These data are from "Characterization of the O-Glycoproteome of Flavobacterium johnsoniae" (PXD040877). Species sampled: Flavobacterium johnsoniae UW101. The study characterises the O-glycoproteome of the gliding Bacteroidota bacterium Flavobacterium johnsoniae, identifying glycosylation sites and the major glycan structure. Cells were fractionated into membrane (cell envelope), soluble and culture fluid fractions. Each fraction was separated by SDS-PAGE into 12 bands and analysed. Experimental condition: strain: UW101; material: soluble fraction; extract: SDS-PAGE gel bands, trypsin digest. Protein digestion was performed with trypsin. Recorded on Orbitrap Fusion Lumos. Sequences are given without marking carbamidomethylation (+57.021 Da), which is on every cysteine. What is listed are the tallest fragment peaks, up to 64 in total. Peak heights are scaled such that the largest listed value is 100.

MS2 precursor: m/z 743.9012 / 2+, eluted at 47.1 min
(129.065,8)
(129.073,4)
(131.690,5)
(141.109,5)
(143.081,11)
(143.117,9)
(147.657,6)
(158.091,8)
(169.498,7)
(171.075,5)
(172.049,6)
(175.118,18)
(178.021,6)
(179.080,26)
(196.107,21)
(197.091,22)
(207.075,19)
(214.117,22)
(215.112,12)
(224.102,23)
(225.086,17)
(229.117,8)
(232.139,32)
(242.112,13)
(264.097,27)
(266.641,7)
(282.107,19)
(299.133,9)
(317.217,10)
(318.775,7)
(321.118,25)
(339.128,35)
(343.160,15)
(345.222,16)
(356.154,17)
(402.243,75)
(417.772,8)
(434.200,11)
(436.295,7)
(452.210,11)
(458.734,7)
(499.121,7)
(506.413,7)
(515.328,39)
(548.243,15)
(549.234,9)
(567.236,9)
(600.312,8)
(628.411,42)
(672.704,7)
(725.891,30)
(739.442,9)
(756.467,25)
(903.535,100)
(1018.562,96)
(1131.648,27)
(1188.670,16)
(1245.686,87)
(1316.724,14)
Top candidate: unidentified